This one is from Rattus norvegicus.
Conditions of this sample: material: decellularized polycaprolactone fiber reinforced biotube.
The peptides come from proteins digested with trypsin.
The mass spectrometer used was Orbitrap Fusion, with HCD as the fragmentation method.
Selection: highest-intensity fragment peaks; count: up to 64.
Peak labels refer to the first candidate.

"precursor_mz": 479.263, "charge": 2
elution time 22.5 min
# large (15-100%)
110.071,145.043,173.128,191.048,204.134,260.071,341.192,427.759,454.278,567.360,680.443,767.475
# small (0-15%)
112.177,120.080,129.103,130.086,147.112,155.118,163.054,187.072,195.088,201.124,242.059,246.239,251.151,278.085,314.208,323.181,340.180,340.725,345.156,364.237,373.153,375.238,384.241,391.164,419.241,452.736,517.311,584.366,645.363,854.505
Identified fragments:
| m/z | ion |
|---|---|
| 147.112 | y1 |
| 204.134 | y2 |
| 341.192 | y3 |
| 454.278 | y4 |
| 567.360 | y5 |
| 680.443 | y6 |
| 340.725 | y6²⁺ |
| 767.475 | y7 |
| 384.241 | y7²⁺ |
| 854.505 | y8 |
| 427.759 | y8²⁺ |
| 191.048 | b2 |
| 391.164 | b4 |
| 129.103 | y1-H2O |
| 130.086 | y1-NH3 |
| 323.181 | y3-H2O |
| 375.238 | y7-H2O²⁺ |
| 419.241 | y8-NH3²⁺ |
| 260.071 | b3-H2O |
| 373.153 | b4-H2O |
| 163.054 | a2 |
| 173.128 | internal-SI-CO |
| 195.088 | internal-HG |
| 201.124 | internal-SI |
| 251.151 | internal-LH |
| 314.208 | internal-SIL |
| 110.071 | imm. H |
Proposed peptides:
* CSSILLHGK (99%)
Calculated monoisotopic mass: 956.5113 Da
Intensity explained: 81%
Measured neutral mass: 956.511 Da